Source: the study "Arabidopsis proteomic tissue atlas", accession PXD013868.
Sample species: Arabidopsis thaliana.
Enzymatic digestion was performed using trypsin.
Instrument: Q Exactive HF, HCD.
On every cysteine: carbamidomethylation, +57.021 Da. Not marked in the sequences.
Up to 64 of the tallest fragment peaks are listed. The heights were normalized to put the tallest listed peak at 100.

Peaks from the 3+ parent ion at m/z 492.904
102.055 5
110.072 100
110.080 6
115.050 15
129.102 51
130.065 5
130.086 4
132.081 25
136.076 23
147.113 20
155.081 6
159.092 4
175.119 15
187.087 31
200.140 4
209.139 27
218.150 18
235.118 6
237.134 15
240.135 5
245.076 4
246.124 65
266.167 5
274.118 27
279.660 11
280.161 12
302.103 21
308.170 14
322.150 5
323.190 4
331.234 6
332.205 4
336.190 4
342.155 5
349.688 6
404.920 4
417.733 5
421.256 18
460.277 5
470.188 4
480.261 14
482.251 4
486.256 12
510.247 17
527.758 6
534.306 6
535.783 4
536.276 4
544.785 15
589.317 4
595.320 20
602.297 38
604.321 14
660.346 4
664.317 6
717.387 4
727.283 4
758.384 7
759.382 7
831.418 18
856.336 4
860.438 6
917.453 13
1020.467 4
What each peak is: 246.12 is a(2), 129.10 is y(1)-H2O, 602.30 is y(10)++, 274.12 is b(2), 147.11 is y(1), 831.42 is y(7), 218.15 is y(2), 544.79 is y(9)++, 480.26 is y(8)++, 331.23 is y(3), 102.06 is Imm-E, 460.28 is y(4), 717.39 is y(6), 535.78 is y(9)-H2O++, 536.28 is y(9)-NH3++, 159.09 is Imm-W, 200.14 is y(2)-H2O, 589.32 is y(5), 130.09 is y(1)-NH3
Shortlist: {"SWDEKNQEEIAK": "very strong, 99%"}
Modified residues: none; Formula: C63H97N17O24; Matched intensity: 36%; Order not shown by the fragments: S1-W2
Further peaks fit a co-eluting peptide: HFGPAPGVPHSHSKPYVR [z=4] - 175.12 is y(1), 342.16 is b(3), 510.25 is b(5), 534.31 is y(4), 664.32 is b(7), 860.44 is b(9)